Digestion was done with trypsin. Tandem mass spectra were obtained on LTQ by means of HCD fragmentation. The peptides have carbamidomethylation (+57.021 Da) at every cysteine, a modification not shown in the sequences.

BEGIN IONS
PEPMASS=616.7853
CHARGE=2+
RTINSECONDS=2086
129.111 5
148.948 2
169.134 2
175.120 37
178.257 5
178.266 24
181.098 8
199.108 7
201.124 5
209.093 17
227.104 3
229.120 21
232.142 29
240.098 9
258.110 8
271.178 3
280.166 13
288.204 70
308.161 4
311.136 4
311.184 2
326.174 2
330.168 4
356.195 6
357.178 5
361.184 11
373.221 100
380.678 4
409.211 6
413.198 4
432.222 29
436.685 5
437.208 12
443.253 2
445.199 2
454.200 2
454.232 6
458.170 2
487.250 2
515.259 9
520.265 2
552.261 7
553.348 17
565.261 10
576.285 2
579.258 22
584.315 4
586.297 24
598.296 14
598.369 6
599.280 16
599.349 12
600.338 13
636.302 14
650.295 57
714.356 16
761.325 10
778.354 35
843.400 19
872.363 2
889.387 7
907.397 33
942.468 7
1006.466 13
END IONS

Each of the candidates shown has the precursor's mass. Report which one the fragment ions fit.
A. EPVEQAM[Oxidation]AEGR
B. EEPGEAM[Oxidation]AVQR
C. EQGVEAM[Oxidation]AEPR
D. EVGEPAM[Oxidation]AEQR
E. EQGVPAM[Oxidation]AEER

Final answer: A, EPVEQAM[Oxidation]AEGR.

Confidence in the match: 0.99
Peaks accounted for: 650.30 = y6, 175.12 = y1, 778.35 = y7, 907.40 = y8, 432.22 = y4, 232.14 = y2, 586.30 = y6-64, 579.26 = y5, 229.12 = int. VE, 843.40 = y8-64, 209.09 = b2-18, 714.36 = y7-64, 636.30 = b6-18, 1006.47 = y9, 437.21 = b4-18, 361.18 = y3, 565.26 = b5-18, 761.33 = y7-17, 515.26 = y5-64, 240.10 = int. EQ-18, 258.11 = int. EQ, 889.39 = y8-18, 552.26 = y10^2, 942.47 = y9-64, 199.11 = a2, 454.23 = int. PVEQ, 357.18 = int. VEQ, 201.12 = int. VE-28, 380.68 = y7-18^2, 308.16 = b3-18, 227.10 = b2, 326.17 = b3, 520.27 = y10-64^2, 445.20 = y8-18^2, 454.20 = y8^2